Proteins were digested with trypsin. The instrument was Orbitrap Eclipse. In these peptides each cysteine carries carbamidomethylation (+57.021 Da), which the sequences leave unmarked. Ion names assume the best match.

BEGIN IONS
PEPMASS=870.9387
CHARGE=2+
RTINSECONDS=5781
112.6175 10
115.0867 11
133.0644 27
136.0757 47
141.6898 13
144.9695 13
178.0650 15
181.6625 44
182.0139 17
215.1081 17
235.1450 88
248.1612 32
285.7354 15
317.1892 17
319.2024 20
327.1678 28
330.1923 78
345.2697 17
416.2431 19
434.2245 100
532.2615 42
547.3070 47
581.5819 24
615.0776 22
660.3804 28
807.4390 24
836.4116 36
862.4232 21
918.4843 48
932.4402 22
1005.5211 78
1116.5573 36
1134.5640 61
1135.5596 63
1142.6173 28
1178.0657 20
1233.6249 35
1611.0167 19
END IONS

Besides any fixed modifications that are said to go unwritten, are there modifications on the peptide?
Yes. Modification entry: deamidation on N14.

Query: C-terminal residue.
Lysine, written K.

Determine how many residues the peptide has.
Number of residues: 17.

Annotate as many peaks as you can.
248.1612: y2
319.2024: y3
434.2245: y4
547.3070: y5
918.4843: y9
1005.5211: y10
1134.5640: y11
1233.6249: y12
1116.5573: y11-H2O
235.1450: a2
862.4232: p-NH3²⁺
136.0757: Imm-Y
1135.5596: y11 13C

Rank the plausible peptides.
VYSGTVESGSQVIN[Deamidated]ATK
Reliability: confident, 98%